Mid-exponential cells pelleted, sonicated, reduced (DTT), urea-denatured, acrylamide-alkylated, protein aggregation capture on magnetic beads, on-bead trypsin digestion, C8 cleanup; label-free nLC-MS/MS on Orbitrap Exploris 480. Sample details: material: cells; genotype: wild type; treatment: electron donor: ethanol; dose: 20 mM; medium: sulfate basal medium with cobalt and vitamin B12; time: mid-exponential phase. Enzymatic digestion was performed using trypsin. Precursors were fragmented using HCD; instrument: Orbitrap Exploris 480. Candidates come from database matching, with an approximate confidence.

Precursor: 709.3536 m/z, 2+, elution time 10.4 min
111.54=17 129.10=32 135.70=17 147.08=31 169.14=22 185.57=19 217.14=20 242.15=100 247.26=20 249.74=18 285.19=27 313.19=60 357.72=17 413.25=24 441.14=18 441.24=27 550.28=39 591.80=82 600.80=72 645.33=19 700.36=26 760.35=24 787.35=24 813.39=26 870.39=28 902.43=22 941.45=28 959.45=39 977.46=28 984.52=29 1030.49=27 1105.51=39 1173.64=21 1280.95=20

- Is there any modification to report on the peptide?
  None to report.

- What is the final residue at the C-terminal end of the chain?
  Glycine, G.

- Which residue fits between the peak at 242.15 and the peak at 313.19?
  The spacing comes out at 71.04. That corresponds to alanine (A), residue mass 71.04.

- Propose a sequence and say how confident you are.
  1. AGLAGAGGKETADTAAG | 99%

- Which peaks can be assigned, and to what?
  147.08  y2
242.15  b3
285.19  a4
313.19  b4
550.28  b13++
591.80  b14-H2O++
600.80  b14++
902.43  y10-H2O
959.45  y11-H2O
977.46  y11
984.52  b12
1030.49  y12-H2O
1105.51  y13

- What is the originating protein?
  Glycosyl transferase (C3Y92_06840, A0A4P6HK39, Solidesulfovibrio carbinolicus), residues 289 to 305.